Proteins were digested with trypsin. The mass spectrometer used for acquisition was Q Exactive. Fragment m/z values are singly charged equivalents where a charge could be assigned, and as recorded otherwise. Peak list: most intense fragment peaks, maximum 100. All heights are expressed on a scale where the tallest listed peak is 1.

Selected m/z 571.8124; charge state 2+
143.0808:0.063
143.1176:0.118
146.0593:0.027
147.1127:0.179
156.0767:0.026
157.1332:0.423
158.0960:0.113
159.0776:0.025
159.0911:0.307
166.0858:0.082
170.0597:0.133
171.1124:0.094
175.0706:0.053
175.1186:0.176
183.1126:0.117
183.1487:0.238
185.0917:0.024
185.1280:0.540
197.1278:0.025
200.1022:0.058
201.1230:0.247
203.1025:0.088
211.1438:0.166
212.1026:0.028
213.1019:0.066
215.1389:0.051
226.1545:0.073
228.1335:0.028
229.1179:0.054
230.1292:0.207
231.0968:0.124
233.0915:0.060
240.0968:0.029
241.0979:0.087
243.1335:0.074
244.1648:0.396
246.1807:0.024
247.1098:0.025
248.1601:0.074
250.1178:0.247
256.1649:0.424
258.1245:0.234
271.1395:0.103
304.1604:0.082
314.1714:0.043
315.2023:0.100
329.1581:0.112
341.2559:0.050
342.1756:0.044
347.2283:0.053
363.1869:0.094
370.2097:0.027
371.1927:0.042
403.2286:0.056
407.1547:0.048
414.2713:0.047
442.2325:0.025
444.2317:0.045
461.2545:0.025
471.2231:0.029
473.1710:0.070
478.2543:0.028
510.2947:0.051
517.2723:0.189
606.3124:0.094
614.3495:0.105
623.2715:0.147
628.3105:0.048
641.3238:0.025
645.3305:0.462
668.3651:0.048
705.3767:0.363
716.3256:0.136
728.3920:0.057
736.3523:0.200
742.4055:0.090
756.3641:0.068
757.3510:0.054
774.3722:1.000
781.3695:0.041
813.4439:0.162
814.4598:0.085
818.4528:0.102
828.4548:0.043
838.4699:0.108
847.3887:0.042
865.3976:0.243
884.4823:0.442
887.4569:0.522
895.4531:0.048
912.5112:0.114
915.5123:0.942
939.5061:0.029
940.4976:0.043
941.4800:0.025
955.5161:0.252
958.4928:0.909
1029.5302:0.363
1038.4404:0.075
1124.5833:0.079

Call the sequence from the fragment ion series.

Precursor m/z 571.8124 at 2+ works out to 1141.610 Da neutral mass.

For the y series, read from the C-terminus and start from water plus a proton (19.018):
y1 175.1186: +156.1008 = R
y2 304.1604: +129.0418 = E
y3 403.2286: +99.0682 = V
y4 517.2723: +114.0437 = N
y5 645.3305: +128.0582 = Q
y6 774.3722: +129.0417 = E
y7 887.4569: +113.0847 = L/I
y8 958.4928: +71.0359 = A
y9 1029.5302: +71.0374 = A
From the last y ion to the whole peptide (MH+): 113.09 = L/I

For the b series, read from the N-terminus and start from a proton (1.007):
b2 185.1280: +184.1207 = a gap, perhaps A + L/I
b3 256.1649: +71.0369 = A

With a calculated mass of 1141.609 Da, LAALEQNVER is the matched peptide. These steps cannot tell L from I.

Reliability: confident
Marked peaks: 774.3722 is y6, 958.4928 is y8, 185.1280 is b2, 887.4569 is y7, 645.3305 is y5, 256.1649 is b3, 157.1332 is a2, 1029.5302 is y9, 517.2723 is y4, 175.1186 is y1, 304.1604 is y2, 756.3641 is y6-18, 403.2286 is y3, 757.3510 is y6-17, 444.2317 is y7^2, 342.1756 is int QNV, 314.1714 is int ALE, 371.1927 is int LEQ